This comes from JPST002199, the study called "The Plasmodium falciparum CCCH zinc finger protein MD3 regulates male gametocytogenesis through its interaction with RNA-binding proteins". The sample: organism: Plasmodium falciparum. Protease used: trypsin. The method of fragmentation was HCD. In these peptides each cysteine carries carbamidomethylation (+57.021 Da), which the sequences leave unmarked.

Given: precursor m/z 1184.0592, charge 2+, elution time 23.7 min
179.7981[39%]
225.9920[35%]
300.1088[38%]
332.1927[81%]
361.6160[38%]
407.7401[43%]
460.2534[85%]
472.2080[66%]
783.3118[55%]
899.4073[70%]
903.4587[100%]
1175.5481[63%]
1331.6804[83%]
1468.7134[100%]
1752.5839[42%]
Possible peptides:
#1 LDNEVDNVHNNSISENIQNAK - 0.90
Molecular formula: C96H155N31O39; Calculated mass: 2366.1098 Da; Precursor error: -2.5 ppm; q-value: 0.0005; Precursor neutral mass: 2366.104 Da; Residues whose order the peaks leave open: L1-E4, V5-V8, N10-I13, S14-I17, N19-K21
Peak assignments: 332.1927 y3, 460.2534 y4, 903.4587 y8, 1331.6804 y12, 1468.7134 y13, 472.2080 b4, 899.4073 b8, 783.3118 b7-NH3, 1175.5481 prec-NH3++